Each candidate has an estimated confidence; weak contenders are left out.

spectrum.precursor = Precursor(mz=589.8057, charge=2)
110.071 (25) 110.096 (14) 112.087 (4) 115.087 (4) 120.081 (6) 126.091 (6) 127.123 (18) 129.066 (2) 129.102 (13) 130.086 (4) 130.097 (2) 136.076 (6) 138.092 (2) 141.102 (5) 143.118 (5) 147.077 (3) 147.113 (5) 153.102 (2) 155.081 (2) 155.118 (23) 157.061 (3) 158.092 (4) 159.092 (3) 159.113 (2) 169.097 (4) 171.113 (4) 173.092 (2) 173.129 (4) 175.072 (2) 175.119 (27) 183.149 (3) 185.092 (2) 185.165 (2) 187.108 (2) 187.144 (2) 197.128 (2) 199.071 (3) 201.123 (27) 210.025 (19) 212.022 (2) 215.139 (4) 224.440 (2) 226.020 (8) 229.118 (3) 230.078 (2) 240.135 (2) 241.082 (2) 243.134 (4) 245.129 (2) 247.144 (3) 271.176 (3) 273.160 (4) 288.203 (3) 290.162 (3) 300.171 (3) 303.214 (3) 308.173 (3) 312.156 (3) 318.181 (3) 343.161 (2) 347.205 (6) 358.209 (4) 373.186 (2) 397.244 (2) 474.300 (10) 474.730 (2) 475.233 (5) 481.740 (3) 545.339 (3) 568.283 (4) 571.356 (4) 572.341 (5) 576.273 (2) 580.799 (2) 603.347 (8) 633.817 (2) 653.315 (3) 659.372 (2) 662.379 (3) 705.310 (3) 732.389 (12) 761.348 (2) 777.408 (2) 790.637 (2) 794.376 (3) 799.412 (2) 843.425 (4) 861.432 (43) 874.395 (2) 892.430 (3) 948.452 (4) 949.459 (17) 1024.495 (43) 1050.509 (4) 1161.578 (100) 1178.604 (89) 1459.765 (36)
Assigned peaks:
* 175.12 = y1 +R
* 288.20 = y2 +L
* 474.30 = y4 +VS
* 603.35 = y5 +E
* 732.39 = y6 +E
* 861.43 = y7 +E
* 1024.50 = y8 +Y
* 155.12 = b1 +(+26.02)-K
* 318.18 = b2 +Y
* 705.31 = b5 +EEE
* 158.09 = y1-NH3
* 271.18 = y2-NH3
* 358.21 = y3-NH3
* 843.43 = y7-H2O
* 300.17 = b2-H2O
* 127.12 = a1
* 580.80 = prec-H2O++
* 1178.60 = prec
* 112.09 = immonium R-NH3
* 136.08 = immonium Y
Proposed peptide: (+26.02)-KYEEEVSLR [90%]
Modifications: an acetaldehyde adduct on the N-terminus
Theoretical neutral mass: 1177.5979 Da
Precursor mass error: -0.9 ppm
Intensity explained: 40%
Bonds covered: 7 of 8
Precursor neutral mass: 1177.597 Da
Residues the ladder does not order: V6-S7

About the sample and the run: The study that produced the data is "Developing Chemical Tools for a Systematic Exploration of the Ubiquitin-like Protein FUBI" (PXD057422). Derived from Homo sapiens. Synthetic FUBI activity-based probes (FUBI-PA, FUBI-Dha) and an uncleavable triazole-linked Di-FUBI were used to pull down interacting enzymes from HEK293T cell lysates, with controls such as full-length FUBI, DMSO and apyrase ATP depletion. Recorded for this sample: strain: HEK293T; material: cell lysate pulldown; extract: neutravidin affinity pulldown. Proteolysis was carried out with trypsin. The instrument in this experiment was Orbitrap Exploris 480. Processing: isotope clusters collapsed and converted to charge 1; other peaks left as measured.